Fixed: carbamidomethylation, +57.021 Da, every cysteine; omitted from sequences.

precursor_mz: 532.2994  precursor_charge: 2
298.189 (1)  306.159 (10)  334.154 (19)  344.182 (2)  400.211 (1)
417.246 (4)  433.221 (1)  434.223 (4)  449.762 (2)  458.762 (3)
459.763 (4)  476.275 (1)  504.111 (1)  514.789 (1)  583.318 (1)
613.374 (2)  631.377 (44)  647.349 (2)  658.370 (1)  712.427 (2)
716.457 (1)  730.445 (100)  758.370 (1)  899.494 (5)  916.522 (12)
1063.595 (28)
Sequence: FWVK[+86.0368]ELR (90%)
Chemical formula: C52H78N12O12
Calculated mass: 1062.5862 Da
Precursor error: -1.8 ppm
Cleavages seen: 4 of 6
Taxon: Mus musculus
Measured neutral mass: 1062.584 Da
Matched peaks: 730.445: y5, 631.377: y4, 1063.595: precursor, 334.154: b2, 916.522: y6, 306.159: a2, 899.494: y6-NH3, 417.246: y3, 458.762: y6^2, 647.349: b4, 344.182: int(K[+86.0368]E), 613.374: y4-H2O, 712.427: y5-H2O, 449.762: y6-H2O^2, 433.221: b3

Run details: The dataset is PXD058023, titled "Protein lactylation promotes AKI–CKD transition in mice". Sample species: Mus musculus. The sample: material: kidney. Peptides were produced with trypsin as the protease. What were the spectra measured on? timsTOF Pro. Peaks come from MaxQuant's processed lists, in which most multiply charged fragments are given as 1+.